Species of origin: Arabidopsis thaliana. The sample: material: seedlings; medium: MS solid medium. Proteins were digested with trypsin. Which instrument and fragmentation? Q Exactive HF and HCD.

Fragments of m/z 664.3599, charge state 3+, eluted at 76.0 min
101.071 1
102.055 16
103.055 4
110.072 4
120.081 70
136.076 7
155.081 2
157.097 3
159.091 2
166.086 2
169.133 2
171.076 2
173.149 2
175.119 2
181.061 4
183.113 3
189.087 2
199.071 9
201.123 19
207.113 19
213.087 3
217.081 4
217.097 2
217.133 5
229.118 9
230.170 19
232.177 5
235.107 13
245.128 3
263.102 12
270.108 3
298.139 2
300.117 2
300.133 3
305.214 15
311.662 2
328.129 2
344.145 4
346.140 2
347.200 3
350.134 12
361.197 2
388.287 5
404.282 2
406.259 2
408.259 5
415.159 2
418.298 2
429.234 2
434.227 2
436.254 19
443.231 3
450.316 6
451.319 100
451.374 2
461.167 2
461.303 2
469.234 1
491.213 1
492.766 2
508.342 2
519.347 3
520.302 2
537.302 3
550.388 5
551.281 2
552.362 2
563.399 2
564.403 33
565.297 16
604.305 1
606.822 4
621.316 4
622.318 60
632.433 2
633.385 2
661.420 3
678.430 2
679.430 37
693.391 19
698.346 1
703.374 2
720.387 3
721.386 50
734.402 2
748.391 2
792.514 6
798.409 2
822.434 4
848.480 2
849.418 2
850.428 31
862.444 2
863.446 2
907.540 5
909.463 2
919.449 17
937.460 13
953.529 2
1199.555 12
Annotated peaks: 102.055 -> imm. E | 120.081 -> imm. F | 157.097 -> internal-GV | 189.087 -> internal-ES-CO | 199.071 -> internal-ES-H2O | 201.123 -> internal-VE-CO | 207.113 -> internal-SF-CO | 217.081 -> internal-ES | 217.097 -> internal-SF-H2O | 229.118 -> internal-VE | 235.107 -> internal-SF | 263.102 -> internal-FD | 305.214 -> tag ion | 344.145 -> internal-DID | 350.134 -> internal-SFD | 408.259 -> a1 | 436.254 -> b1 | 451.319 -> y1 | 491.213 -> internal-FDID | 537.302 -> a2 | 564.403 -> y2 | 565.297 -> b2 | 604.305 -> b3-H2O | 622.318 -> b3 | 661.420 -> y3-H2O | 679.430 -> y3 | 693.391 -> a4 | 703.374 -> b4-H2O | 721.386 -> b4 | 792.514 -> y4 | 822.434 -> a5 | 850.428 -> b5 | 907.540 -> y5 | 909.463 -> a6 | 919.449 -> b6-H2O | 937.460 -> b6 | 1199.555 -> b8
Best candidate: [+304.2071]-MEGVESFDIDIK[+304.2071], 99%
Share of listed intensity explained: 78%; Bonds covered: 11 of 11; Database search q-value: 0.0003; Neutral mass: 1990.058 Da; Stretches of unproven order: none